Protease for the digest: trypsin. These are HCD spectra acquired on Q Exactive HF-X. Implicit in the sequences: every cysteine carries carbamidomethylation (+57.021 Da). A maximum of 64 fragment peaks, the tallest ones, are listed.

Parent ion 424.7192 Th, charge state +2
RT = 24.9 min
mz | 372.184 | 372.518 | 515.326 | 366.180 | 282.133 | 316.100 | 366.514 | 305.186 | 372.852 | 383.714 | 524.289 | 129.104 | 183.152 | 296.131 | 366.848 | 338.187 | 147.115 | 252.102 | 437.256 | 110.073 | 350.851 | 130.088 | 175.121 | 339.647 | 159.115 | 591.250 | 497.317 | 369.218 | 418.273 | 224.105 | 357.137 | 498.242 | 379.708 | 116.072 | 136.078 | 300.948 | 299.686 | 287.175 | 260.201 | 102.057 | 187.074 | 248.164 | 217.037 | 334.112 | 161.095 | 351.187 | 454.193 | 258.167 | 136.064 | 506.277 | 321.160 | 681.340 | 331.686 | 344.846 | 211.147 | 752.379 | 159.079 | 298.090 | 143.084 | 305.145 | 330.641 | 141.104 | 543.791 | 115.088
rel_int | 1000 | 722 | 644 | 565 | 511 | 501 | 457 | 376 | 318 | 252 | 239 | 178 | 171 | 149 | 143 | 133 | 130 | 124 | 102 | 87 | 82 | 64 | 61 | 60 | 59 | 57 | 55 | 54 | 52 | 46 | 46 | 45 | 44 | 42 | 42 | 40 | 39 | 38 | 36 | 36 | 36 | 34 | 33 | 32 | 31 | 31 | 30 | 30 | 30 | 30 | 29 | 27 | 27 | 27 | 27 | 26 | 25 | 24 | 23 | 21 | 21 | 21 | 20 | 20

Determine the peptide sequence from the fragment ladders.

The precursor has m/z 424.7192 and charge 2+, which gives a neutral mass of 847.424 Da.

y ladder from the C-terminus, baseline water + proton = 19.018:
y1 147.115: +128.097 = K
y2 248.164: +101.049 = T
y3 305.186: +57.022 = G
y4 418.273: +113.087 = L/I
y5 515.326: +97.053 = P
Subtract the last y ion from the whole peptide (MH+): 333.11 = maybe M(+15.99) + W; order not shown

Here is the b series, read from the N-terminus and starting from a proton (1.007):
b 187.074: +186.067 = maybe W, or A + D, or E + G; order not shown
b 334.112: +147.038 = M(+15.99)

From these steps alone: {186.067}M[+15.9949]PLGTK. Each L may be isoleucine.

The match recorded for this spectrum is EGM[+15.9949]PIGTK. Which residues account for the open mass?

Gap 186.067 -> EG (186.064)
Whole peptide: calculated 847.411 Da, measured 847.424.

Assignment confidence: 99%
Fragment annotation: y1 = 147.115, y2 = 248.164, y3 = 305.186, y4 = 418.273, y5 = 515.326, y5(2+) = 258.167, y6(2+) = 331.686, b2 = 187.074, b3 = 334.112, y1-H2O = 129.104, y1-NH3 = 130.088, y3-H2O = 287.175, y5-H2O = 497.317, y6-CH4SO(2+) = 299.686, b3-H2O = 316.100, a1 = 102.057, a2 = 159.079, int PIGT = 369.218